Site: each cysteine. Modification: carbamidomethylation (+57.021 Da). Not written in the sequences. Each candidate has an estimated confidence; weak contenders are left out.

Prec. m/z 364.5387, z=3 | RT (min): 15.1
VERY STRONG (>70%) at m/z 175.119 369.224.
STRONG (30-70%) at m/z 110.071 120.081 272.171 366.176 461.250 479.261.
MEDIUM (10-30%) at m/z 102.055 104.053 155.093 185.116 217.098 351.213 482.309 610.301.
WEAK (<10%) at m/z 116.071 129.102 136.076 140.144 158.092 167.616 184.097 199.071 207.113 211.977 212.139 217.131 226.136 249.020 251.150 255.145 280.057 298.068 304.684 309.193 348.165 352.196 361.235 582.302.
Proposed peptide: HK(+100.02)IMLPPR (confidence 99%)
Molecular formula: C49H82N14O12S
Intensity explained: 70%
Bonds covered: 6 of 7
Protein match: V-type proton ATPase catalytic subunit A (Atp6v1a, P50516)
Residues: 164-171
Observed mass: 1090.594 Da
Residues the ladder does not order: H1-K2
Fragment assignments: 104.053 (imm. M); 110.071 (imm. H); 158.092 (y1-NH3); 175.119 (y1); 185.116 (y3^2); 255.145 (y2-NH3); 272.171 (y2); 348.165 (b2-H2O); 351.213 (y3-H2O); 352.196 (y3-NH3); 366.176 (b2); 369.224 (y3); 461.250 (b3-H2O); 479.261 (b3); 482.309 (y4); 582.302 (a4); 610.301 (b4)

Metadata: The sample derives from Mus musculus. The sample: strain: C57BL/6; material: brain tissue; treatment: sham (saline injection); time: 3 days after surgery; extract: succinyllysine-enriched peptides. The digesting enzyme was trypsin. Recorded with HCD fragmentation (instrument: Q Exactive HF).